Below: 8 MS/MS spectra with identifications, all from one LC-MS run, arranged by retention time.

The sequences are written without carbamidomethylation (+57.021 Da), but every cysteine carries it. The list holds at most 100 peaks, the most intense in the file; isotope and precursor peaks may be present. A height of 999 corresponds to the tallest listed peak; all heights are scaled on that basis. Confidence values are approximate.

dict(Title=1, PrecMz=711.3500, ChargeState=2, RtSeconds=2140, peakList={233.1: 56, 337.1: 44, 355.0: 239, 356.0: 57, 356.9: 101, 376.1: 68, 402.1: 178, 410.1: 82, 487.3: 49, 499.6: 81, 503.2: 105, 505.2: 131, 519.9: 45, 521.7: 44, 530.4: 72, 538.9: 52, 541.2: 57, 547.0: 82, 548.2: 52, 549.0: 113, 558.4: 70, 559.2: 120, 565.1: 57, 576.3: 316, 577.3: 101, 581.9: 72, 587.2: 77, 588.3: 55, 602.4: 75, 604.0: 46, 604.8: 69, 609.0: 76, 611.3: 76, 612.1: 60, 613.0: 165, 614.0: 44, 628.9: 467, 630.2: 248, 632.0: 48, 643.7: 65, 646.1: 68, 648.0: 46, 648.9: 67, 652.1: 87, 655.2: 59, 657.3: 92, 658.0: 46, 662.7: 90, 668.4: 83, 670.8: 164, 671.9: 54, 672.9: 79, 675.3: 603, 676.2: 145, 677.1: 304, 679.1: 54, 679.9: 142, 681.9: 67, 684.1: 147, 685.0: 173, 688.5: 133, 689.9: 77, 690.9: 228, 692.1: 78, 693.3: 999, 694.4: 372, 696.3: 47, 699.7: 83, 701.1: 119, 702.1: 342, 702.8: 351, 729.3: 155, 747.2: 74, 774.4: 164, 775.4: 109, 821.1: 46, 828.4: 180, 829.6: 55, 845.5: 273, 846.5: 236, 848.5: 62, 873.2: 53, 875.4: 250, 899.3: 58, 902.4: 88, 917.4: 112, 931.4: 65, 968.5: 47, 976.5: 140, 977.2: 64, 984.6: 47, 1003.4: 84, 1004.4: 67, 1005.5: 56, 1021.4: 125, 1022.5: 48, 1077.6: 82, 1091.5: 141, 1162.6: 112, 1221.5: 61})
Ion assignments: 376.1 = y3, 505.2 = y4, 576.3 = y5, 675.3 = y6, 774.4 = y7, 845.5 = y8, 976.5 = y9, 1077.6 = y10, 1221.5 = y12, 611.3 = y12(2+), 747.2 = b8, 917.4 = b10, 487.3 = y4-H2O, 657.3 = y6-H2O, 630.2 = b7-H2O, 729.3 = b8-H2O, 899.3 = b10-H2O, 559.2 = b6-H2O or y5-NH3, 828.4 = b9-H2O or y8-NH3, 702.1 = precursor-H2O(2+), 676.2 = y6 iso1
Leading candidate: EAGSTMAVVAEQTK
Match probability: 99%

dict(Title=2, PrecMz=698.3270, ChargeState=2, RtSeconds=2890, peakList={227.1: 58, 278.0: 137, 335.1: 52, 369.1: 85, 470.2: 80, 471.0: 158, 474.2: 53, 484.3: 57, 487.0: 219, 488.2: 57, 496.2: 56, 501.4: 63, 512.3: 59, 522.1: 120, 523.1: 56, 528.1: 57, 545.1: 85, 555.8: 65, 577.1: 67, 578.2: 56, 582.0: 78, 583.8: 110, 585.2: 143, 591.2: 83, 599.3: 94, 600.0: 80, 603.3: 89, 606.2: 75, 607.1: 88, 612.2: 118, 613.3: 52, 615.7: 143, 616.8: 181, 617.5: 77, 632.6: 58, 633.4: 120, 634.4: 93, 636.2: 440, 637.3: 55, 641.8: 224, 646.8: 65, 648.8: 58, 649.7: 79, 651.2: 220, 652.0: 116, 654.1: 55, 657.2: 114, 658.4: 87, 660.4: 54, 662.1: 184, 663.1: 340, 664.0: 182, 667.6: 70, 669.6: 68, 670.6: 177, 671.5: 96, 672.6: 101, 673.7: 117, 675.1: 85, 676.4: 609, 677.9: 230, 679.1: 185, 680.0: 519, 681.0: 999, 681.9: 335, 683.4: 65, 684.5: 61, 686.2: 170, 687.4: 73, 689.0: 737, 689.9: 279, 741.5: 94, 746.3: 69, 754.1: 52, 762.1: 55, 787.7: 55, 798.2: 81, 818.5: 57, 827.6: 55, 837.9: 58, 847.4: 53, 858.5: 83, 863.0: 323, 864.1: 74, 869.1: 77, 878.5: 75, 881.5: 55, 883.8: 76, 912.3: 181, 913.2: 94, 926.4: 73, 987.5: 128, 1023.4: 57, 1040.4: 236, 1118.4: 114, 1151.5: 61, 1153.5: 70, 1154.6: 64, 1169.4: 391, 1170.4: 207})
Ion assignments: 278.0 = y2, 522.1 = y4, 651.2 = y5, 798.2 = y6, 912.3 = y7, 1040.4 = y8, 1169.4 = y9, 585.2 = y9(2+), 641.8 = y10(2+), 227.1 = b2, 484.3 = b4, 1118.4 = b9, 1023.4 = y8-NH3, 1151.5 = y9-H2O, 689.0 = precursor-H2O(2+), 523.1 = y4 iso1, 652.0 = y5 iso1, 913.2 = y7 iso1, 1170.4 = y9 iso1
Leading candidate: ILEQNFEEDMK
Match probability: 99%

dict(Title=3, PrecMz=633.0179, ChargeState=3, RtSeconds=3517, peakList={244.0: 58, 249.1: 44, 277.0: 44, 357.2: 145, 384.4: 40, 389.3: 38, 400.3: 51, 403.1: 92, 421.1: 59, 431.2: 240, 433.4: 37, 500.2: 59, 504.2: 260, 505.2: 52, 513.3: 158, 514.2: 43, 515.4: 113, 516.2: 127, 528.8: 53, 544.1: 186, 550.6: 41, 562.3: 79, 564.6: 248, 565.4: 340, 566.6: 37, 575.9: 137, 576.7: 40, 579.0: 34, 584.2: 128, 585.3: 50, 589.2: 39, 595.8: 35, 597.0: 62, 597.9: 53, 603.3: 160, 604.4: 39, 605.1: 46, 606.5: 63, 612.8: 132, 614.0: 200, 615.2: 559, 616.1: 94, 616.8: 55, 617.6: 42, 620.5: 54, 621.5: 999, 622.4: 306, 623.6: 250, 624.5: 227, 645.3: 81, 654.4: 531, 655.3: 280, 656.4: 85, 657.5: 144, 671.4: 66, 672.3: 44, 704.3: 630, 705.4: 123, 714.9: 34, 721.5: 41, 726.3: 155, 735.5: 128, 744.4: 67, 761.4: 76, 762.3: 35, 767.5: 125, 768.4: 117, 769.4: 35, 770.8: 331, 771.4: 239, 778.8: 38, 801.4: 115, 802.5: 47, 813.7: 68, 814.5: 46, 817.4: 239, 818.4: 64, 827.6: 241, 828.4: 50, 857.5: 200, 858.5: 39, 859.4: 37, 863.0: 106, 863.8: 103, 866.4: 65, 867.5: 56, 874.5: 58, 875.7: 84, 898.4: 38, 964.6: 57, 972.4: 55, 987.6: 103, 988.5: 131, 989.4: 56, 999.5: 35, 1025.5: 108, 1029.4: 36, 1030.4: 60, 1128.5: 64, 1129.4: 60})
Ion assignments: 244.0 = y2, 357.2 = y3, 584.2 = y6, 671.4 = y7, 898.4 = y10, 615.2 = b6, 999.5 = b10, 564.6 = b12(2+), 614.0 = b13(2+), 657.5 = b14(2+), 735.5 = b16(2+), 770.8 = b17(2+), 827.6 = b18(2+), 654.4 = y7-NH3, 726.3 = b16-H2O(2+), 616.1 = b6 iso1, 655.3 = y7-NH3 iso1
Leading candidate: LQAQSSLAEAGAVSGVALPK
Match probability: 90%

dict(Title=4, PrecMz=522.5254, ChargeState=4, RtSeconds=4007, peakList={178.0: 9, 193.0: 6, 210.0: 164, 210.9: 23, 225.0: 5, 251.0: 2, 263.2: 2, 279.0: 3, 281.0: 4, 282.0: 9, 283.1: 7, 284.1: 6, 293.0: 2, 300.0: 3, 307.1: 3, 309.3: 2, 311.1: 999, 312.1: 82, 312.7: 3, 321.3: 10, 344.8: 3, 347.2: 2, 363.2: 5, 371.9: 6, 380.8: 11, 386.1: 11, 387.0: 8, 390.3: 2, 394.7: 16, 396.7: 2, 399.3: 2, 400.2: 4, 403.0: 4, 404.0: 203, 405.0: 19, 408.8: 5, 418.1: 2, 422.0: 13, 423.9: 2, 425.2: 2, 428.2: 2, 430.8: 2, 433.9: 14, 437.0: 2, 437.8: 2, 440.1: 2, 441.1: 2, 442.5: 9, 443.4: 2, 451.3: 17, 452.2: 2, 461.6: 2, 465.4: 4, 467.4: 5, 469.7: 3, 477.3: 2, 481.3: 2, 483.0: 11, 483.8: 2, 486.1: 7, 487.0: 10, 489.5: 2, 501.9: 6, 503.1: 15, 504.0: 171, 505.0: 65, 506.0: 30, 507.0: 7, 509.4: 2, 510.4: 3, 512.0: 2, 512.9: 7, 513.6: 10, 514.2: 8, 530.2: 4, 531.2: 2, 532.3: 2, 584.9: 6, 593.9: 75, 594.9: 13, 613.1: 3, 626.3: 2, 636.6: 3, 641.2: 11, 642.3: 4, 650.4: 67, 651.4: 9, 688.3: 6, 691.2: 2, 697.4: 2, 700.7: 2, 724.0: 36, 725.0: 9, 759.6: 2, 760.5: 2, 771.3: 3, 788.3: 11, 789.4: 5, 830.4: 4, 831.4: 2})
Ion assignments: 504.0 = y4, 593.9 = y10(2+), 650.4 = y11(2+), 724.0 = y12(2+), 505.0 = y4 iso1
Leading candidate: LHFDQFIEQLKPSDLEK
Match probability: 90%

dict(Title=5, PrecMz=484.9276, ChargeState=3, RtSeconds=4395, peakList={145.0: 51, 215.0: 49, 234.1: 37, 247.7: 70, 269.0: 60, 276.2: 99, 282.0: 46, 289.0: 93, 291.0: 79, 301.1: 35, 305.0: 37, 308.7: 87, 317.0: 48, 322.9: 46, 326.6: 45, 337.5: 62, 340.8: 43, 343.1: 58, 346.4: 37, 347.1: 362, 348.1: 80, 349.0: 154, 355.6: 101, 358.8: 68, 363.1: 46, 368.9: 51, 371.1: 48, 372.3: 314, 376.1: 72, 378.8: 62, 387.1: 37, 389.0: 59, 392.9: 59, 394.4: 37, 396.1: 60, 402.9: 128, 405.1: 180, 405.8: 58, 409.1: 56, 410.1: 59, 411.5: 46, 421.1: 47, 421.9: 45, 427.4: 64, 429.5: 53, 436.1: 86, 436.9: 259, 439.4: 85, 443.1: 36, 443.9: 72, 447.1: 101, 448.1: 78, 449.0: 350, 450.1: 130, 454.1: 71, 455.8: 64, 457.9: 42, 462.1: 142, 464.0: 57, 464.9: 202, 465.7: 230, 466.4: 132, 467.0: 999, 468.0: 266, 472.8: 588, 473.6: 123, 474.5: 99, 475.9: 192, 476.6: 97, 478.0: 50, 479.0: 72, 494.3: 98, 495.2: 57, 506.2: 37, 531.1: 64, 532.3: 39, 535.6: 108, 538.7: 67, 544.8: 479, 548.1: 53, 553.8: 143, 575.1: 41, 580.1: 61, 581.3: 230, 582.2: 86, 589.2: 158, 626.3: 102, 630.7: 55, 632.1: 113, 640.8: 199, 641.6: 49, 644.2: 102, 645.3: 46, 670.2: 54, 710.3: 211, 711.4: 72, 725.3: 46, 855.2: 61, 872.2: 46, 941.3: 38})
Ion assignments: 276.2 = y2, 347.1 = y3, 494.3 = y4, 581.3 = y5, 710.3 = y6, 405.1 = y7(2+), 462.1 = y8(2+), 640.8 = y12(2+), 531.1 = b6, 644.2 = b7, 372.3 = b8(2+), 436.9 = b9(2+), 553.8 = b11(2+), 589.2 = b12(2+), 626.3 = b7-H2O, 544.8 = b11-H2O(2+), 582.2 = y5 iso1, 645.3 = b7 iso1, 711.4 = y6 iso1
Leading candidate: TASVATLVESFATR
Match probability: 99%

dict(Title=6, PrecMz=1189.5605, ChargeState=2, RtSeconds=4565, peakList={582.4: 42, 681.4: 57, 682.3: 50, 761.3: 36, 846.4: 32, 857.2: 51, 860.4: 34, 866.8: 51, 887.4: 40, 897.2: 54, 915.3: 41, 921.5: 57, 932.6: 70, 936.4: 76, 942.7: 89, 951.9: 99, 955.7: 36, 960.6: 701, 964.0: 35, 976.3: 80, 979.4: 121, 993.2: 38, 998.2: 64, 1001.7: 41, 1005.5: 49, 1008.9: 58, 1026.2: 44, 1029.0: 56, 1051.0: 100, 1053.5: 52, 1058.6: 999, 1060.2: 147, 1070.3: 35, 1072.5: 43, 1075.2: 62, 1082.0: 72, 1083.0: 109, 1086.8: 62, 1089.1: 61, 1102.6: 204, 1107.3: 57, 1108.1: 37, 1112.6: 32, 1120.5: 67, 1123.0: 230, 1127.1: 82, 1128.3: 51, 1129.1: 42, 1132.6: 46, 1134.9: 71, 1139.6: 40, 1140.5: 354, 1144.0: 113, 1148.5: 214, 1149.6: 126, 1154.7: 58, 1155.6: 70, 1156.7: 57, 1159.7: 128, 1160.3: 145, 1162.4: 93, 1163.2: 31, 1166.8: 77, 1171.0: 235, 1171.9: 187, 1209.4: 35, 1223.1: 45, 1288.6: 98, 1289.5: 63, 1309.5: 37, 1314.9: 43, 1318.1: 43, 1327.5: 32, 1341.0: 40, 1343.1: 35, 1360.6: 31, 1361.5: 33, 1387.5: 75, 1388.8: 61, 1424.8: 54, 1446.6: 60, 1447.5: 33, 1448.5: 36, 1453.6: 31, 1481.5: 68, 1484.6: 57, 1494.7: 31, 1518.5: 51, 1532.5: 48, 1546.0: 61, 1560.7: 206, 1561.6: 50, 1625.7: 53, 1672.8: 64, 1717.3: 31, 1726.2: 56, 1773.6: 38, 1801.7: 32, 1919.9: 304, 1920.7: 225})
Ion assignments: 582.4 = y6, 681.4 = y7, 1060.2 = y10, 1288.6 = y12, 1446.6 = y14, 1560.7 = y15, 1919.9 = y18, 960.6 = y18(2+), 1058.6 = y20(2+), 932.6 = b8, 1123.0 = y21-H2O(2+), 915.3 = b8-NH3, 1072.5 = b10-H2O, 1289.5 = y12 iso1, 1447.5 = y14 iso1, 1561.6 = y15 iso1, 1920.7 = y18 iso1
Leading candidate: DFPVPYVNSAVEYSEVGGGYTK
Match probability: 90%

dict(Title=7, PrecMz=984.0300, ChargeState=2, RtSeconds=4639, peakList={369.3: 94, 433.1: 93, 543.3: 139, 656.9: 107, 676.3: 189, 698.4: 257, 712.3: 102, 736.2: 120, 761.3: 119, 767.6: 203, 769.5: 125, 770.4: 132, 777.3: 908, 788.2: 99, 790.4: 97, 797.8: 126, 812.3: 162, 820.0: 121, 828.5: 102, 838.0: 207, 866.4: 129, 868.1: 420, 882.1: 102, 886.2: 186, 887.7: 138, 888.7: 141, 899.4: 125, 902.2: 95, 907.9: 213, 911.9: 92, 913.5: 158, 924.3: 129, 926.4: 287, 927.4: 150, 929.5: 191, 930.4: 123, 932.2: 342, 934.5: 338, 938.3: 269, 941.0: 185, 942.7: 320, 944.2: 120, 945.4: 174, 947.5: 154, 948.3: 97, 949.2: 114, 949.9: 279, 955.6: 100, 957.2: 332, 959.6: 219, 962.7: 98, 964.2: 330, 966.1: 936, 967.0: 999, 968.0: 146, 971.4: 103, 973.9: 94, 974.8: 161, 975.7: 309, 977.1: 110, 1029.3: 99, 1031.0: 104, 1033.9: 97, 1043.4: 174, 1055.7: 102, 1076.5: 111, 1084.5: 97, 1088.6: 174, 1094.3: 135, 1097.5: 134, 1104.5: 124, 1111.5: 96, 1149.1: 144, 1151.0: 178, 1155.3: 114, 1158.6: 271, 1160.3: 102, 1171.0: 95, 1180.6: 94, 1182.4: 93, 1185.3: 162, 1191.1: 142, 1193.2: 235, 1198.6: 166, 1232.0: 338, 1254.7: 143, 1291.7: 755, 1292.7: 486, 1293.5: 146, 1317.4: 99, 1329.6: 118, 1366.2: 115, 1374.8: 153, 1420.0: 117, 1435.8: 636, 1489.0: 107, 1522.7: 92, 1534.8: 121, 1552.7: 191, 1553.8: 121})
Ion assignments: 698.4 = y6, 769.5 = y7, 1291.7 = y11, 1435.8 = y13, 1534.8 = y14, 433.1 = b4, 676.3 = b7, 1198.6 = b11, 1180.6 = b11-H2O, 1292.7 = y11 iso1
Leading candidate: FADVVGSPYYVAPEVLLK
Match probability: 90%

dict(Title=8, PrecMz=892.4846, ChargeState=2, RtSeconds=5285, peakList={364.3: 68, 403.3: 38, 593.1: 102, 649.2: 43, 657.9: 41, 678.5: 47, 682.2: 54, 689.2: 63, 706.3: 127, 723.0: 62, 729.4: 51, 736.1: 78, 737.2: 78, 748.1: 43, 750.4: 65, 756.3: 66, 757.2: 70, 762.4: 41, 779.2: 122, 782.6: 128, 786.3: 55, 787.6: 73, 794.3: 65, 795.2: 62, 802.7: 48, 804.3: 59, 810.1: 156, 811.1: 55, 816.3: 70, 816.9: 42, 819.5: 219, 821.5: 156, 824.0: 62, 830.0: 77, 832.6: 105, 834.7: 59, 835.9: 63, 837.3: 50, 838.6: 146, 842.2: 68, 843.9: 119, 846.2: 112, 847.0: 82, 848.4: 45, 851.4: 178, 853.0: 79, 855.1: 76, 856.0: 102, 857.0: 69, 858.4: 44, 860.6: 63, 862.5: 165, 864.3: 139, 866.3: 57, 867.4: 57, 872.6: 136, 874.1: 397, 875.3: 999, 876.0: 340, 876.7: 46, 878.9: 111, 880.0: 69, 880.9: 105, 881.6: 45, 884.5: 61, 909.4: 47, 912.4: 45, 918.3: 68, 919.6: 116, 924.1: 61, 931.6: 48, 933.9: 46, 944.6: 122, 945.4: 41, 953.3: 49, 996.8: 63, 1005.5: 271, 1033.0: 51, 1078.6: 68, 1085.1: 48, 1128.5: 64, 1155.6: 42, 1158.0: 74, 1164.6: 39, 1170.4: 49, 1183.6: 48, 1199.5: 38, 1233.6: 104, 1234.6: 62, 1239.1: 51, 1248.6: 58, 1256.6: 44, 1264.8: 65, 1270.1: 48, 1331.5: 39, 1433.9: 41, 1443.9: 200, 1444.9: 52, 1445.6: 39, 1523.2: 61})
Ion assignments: 364.3 = y3, 593.1 = y5, 706.3 = y6, 819.5 = y7, 918.3 = y8, 1005.5 = y9, 1233.6 = y11, 1443.9 = y13, 1078.6 = b10, 649.2 = b6-NH3, 762.4 = b7-NH3, 779.2 = y14(2+) or b7, 1234.6 = y11 iso1, 1444.9 = y13 iso1
Leading candidate: LNLPIDLSVILNDCGK
Match probability: 90%

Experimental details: The enzyme used for digestion was trypsin. These are CID spectra. Expect fragment mass errors of up to 0.5 m/z.